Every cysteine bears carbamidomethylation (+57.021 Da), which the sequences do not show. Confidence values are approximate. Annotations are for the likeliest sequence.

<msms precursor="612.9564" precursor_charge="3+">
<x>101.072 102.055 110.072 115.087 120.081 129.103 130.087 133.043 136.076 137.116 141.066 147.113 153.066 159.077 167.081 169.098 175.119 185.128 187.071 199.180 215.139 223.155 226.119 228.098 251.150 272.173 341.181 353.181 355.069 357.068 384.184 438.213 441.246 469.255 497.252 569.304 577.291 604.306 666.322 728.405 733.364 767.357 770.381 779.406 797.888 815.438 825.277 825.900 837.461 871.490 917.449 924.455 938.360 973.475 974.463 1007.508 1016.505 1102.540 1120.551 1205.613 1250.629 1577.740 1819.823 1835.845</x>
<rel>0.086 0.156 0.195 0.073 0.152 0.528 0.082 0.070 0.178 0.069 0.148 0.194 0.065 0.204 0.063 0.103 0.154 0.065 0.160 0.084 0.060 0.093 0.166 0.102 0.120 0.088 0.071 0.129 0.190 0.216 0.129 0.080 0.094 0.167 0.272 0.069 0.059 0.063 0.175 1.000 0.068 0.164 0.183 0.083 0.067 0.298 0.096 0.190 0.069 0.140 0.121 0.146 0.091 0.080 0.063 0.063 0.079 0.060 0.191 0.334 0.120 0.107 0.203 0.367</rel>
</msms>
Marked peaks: 101.07 Imm-Q, 102.06 Imm-E, 110.07 Imm-H, 120.08 Imm-F, 159.08 a2, 175.12 y1, 187.07 b2, 272.17 y2, 469.26 y4-H2O, 577.29 y10++, 733.36 y13++, 770.38 y7, 825.90 y16++, 917.45 y8, 1250.63 y11
Potential peptides:
1. GEGGATNPHVFPEGSQPR 0.99
Formula: C78H117N25O27
Bonds covered: 8 of 17
Protein's organism: Gallus gallus
Precursor neutral mass: 1835.847 Da

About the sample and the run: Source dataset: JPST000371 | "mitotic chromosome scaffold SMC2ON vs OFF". Sample organism: Gallus gallus. The study compares the protein composition of mitotic chromosome scaffolds from chicken cells with the condensin subunit SMC2 switched on or off. It uses SILAC labelling so that both conditions are mixed and quantified within the same runs. Mitotic chromosome scaffolds isolated from SILAC-labelled cells with SMC2 on or off, mixed, digested and analysed by LC-MS/MS with HCD on an LTQ Orbitrap Velos. Conditions of this sample: material: mitotic chromosome scaffold; silac mix: SMC2 on versus SMC2 off. enzyme=trypsin. MS used: LTQ Orbitrap Velos.